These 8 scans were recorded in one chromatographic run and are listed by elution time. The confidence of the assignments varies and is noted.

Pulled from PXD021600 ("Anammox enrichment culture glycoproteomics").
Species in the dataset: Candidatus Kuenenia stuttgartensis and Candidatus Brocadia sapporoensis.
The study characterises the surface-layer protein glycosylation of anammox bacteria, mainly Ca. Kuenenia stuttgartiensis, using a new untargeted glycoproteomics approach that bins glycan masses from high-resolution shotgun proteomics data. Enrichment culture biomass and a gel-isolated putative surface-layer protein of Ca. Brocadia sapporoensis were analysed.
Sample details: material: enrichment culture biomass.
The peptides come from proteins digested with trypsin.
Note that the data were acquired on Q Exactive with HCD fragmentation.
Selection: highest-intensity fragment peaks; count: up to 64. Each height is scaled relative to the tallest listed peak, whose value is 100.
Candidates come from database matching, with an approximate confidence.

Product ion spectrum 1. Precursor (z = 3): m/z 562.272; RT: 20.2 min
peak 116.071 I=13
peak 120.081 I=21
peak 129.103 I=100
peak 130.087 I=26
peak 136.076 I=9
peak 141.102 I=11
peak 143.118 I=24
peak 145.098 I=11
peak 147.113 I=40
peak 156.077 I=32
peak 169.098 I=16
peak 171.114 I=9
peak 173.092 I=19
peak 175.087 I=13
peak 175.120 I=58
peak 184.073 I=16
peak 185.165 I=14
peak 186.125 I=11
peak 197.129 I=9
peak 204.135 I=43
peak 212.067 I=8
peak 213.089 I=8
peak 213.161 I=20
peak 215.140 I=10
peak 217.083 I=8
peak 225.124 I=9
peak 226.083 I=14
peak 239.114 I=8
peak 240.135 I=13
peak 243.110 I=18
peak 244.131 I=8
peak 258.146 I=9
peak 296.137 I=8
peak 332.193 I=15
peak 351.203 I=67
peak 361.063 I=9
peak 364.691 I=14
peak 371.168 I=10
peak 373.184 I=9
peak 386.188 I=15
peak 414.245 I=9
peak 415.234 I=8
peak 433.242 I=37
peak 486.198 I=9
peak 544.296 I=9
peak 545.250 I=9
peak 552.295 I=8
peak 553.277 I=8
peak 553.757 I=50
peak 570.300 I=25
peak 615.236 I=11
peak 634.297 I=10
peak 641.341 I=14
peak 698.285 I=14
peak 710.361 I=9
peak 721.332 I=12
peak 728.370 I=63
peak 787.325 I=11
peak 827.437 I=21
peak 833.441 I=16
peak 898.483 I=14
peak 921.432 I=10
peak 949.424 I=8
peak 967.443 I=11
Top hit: unknown

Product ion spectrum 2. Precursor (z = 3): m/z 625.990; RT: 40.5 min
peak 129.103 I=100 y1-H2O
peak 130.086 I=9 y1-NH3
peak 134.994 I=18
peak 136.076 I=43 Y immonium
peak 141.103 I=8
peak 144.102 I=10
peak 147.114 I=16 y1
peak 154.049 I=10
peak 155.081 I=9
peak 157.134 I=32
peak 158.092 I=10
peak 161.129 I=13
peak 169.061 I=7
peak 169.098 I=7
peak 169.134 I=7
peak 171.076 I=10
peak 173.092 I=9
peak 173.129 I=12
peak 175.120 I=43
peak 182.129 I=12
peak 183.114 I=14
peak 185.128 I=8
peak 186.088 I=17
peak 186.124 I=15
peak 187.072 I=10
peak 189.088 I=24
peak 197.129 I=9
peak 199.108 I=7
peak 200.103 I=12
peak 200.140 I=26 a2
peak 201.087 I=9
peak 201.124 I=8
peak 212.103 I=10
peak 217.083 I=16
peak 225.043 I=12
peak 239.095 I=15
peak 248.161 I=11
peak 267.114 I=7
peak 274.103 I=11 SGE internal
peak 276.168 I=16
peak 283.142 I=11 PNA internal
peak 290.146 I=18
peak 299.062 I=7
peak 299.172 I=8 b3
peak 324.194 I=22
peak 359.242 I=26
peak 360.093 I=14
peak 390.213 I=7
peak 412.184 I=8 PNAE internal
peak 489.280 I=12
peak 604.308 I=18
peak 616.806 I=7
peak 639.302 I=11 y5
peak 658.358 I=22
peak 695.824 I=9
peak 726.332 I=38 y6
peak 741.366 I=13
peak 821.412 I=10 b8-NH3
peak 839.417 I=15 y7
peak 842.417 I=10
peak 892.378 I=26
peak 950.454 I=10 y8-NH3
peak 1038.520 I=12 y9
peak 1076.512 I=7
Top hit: QVAKPNAEAQLSGEE[Methyl]YK (0.15); or QVAKPNAEAQLSGE[Methyl]EYK (0.15)

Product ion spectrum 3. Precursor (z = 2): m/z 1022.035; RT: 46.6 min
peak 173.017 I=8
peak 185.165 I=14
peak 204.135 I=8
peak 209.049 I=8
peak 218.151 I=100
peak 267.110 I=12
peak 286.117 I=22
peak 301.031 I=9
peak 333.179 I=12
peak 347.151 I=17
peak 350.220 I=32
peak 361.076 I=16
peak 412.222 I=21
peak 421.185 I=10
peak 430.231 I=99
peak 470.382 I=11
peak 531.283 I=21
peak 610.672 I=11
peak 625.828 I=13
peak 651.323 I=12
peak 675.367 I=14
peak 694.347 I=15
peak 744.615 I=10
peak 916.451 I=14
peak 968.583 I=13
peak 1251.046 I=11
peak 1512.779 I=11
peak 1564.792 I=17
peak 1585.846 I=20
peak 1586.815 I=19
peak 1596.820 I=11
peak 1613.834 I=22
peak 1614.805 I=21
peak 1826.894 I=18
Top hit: none found

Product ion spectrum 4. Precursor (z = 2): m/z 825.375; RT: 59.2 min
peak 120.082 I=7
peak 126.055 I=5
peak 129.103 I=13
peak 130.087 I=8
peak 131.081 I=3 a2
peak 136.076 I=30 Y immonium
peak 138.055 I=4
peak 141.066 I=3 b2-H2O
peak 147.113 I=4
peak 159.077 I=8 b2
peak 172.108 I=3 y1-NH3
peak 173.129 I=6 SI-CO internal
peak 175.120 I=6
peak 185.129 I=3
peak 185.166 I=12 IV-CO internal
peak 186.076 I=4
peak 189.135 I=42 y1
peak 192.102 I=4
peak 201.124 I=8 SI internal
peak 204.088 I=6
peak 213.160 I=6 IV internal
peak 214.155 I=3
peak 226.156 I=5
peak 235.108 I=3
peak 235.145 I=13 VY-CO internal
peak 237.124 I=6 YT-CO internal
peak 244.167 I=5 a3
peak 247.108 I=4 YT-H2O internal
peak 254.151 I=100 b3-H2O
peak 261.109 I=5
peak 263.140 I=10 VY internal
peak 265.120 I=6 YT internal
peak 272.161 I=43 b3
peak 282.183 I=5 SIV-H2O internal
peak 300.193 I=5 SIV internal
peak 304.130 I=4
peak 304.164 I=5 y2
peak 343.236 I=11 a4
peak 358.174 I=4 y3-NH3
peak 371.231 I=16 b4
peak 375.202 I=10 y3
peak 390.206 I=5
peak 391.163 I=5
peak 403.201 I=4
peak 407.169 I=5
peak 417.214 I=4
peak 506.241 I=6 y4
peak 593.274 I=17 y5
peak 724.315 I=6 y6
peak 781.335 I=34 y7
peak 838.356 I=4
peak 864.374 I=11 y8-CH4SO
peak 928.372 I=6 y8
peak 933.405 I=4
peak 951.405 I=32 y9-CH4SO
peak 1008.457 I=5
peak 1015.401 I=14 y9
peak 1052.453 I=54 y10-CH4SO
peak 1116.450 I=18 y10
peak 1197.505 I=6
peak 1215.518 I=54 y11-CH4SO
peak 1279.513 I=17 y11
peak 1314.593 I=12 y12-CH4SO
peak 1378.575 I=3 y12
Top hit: ASIVYTSM[Oxidation]GMSMADR[Methyl] (0.80); or ASIVYTSM[Oxidation]GMSMAD[Methyl]R (0.10)

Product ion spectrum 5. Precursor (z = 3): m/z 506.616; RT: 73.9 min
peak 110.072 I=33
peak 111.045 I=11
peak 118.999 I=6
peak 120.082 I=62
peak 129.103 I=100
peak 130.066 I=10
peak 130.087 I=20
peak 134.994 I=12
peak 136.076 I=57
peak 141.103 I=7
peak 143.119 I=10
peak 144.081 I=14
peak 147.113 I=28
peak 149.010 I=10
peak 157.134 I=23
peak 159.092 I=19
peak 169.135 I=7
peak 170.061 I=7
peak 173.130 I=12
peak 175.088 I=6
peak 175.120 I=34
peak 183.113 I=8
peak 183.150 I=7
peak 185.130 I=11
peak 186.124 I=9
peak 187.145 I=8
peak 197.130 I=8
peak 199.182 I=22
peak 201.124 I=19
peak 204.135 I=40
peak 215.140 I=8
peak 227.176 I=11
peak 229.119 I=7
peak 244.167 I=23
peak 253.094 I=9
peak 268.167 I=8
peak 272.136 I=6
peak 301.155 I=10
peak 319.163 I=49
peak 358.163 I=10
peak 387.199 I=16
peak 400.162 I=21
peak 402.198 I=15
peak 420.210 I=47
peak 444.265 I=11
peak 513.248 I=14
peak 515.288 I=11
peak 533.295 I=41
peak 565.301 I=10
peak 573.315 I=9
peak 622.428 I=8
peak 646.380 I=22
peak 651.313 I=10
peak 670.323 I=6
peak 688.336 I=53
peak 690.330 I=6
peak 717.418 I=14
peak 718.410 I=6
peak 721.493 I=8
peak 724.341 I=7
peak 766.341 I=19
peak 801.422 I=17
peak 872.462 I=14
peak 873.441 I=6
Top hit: unidentified

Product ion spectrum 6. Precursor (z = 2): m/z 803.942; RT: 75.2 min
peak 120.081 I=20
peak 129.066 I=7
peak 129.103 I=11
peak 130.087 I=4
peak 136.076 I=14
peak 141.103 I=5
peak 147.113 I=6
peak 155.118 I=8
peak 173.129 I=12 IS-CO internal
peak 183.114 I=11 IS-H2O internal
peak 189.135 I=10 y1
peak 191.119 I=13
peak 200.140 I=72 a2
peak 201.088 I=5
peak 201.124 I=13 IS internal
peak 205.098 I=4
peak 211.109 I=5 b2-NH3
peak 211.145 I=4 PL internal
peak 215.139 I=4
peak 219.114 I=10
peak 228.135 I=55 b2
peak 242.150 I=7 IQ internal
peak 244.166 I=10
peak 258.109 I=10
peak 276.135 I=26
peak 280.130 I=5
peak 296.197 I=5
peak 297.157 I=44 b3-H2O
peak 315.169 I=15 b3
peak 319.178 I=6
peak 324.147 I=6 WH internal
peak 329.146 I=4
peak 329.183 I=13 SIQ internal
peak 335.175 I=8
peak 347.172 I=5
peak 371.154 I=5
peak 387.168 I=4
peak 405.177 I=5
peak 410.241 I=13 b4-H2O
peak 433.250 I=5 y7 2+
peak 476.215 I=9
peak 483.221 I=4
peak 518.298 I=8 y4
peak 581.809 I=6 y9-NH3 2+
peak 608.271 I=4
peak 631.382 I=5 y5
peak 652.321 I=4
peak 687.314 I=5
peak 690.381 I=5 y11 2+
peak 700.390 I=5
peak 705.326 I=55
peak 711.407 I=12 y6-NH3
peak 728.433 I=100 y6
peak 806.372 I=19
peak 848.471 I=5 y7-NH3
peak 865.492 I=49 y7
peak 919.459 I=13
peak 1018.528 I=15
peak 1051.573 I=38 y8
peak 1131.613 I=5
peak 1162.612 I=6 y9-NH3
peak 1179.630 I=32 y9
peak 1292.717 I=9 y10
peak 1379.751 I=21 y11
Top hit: NISIQWHPLSLER[Methyl] (0.80); or NISIQWHPLSLE[Methyl]R (0.10)

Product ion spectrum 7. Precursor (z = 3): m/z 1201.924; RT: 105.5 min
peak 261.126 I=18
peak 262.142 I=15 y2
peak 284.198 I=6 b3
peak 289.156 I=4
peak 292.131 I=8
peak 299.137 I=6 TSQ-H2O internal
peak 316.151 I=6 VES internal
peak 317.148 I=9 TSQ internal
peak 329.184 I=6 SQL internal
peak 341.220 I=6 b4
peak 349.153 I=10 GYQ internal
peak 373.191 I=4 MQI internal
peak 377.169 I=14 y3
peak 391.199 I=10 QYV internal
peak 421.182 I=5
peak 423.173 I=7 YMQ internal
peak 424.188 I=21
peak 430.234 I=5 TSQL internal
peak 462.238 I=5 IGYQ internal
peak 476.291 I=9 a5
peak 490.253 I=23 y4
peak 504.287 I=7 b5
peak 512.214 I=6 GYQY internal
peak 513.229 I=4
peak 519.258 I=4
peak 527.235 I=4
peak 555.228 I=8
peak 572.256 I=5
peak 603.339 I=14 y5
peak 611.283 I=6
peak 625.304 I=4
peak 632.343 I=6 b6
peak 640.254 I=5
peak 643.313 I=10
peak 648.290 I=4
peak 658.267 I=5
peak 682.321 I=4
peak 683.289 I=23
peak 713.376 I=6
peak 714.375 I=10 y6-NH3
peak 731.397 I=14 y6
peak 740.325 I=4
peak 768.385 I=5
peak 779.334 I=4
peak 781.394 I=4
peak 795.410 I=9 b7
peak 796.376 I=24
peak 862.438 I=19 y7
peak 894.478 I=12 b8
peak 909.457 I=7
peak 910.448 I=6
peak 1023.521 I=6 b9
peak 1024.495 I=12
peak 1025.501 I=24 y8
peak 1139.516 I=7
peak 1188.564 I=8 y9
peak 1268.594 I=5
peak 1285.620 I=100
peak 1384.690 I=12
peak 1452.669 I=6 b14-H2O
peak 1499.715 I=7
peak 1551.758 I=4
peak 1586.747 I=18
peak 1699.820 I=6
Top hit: GIIGYQYVESDGSTVTSQLSDVP[Oxidation]YYMQILDDK with an M+3 precursor (0.90)

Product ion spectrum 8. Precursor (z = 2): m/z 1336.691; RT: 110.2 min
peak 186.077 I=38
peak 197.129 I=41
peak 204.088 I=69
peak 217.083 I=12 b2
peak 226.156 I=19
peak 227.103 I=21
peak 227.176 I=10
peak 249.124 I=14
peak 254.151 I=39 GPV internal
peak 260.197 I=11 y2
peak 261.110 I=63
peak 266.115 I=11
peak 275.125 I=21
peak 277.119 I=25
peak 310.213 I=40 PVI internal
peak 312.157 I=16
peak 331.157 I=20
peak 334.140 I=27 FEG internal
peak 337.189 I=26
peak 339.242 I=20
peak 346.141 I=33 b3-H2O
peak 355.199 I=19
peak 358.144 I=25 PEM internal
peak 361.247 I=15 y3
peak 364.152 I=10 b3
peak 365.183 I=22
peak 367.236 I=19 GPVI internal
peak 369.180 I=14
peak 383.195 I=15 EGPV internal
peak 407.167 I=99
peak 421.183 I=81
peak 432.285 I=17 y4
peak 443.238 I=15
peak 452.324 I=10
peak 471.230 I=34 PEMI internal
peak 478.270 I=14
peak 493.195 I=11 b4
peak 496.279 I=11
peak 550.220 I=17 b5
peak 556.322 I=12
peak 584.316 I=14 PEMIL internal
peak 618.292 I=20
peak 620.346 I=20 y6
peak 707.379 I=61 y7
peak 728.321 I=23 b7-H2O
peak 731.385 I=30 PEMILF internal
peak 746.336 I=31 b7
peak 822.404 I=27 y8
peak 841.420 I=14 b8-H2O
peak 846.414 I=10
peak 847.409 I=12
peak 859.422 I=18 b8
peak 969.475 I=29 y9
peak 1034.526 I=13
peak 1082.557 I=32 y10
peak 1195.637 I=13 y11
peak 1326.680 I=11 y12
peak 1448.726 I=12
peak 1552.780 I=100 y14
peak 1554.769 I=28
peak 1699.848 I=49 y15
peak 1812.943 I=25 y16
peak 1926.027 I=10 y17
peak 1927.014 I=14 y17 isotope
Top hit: DTFEGPVILFPEMILFDSGMATIK with an M+1 precursor (0.90)